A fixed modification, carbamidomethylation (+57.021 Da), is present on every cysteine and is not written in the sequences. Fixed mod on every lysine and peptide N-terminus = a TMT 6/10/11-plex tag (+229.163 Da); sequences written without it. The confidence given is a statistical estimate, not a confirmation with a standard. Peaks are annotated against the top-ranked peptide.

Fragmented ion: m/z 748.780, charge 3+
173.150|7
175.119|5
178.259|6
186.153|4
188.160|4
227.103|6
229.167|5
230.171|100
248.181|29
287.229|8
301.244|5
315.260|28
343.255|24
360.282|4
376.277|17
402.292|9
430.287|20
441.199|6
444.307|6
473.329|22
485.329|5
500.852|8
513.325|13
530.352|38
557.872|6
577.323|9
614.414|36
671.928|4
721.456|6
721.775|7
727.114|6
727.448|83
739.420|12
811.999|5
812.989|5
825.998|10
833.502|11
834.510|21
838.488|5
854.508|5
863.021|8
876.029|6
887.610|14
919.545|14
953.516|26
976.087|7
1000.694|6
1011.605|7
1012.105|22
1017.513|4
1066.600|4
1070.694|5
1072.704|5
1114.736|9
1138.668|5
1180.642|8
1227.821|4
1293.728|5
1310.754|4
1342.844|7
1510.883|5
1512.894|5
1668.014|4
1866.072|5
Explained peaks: 227.103 is int. PE, 230.171 is cleaved tag, 315.260 is a1, 343.255 is b1, 376.277 is y1, 402.292 is a2, 430.287 is b2, 441.199 is int. PEVD, 444.307 is y4++, 473.329 is y2, 500.852 is y5++, 513.325 is y3-NH3, 530.352 is y3, 557.872 is y6++, 577.323 is b3, 614.414 is y7++, 671.928 is y8++, 721.456 is y9++, 727.448 is precursor-CH4SO+++, 739.420 is b5-CH4SO, 825.998 is y11-NH3++, 834.510 is y11++, 838.488 is b6-CH4SO, 887.610 is y4, 953.516 is b7-CH4SO, 1000.694 is y5, 1017.513 is b7, 1066.600 is b8-CH4SO, 1114.736 is y6, 1180.642 is b9-CH4SO, 1227.821 is y7, 1293.728 is b10-CH4SO, 1342.844 is y8, 1668.014 is y11
What it could be:
- ISM(ox)PEVDLNLKGPK - 0.85
Formula: C92[13C]12H177N20[15N]3O28S; Share of listed intensity explained: 73%; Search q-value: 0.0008; Organism: Cricetulus griseus; Precursor neutral mass: 2243.318 Da

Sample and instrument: Sample origin: Cricetulus griseus. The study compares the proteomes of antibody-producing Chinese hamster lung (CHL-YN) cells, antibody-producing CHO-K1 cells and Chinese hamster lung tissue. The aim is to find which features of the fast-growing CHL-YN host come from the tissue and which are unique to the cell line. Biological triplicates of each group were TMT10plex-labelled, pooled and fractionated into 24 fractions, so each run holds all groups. Sample details: tmt channels: CHO-K1-IgG cells, CHL-YN-IgG cells, lung tissue (triplicates); fraction: 24. Digestion enzyme: trypsin. Setup: Orbitrap Fusion Lumos, HCD.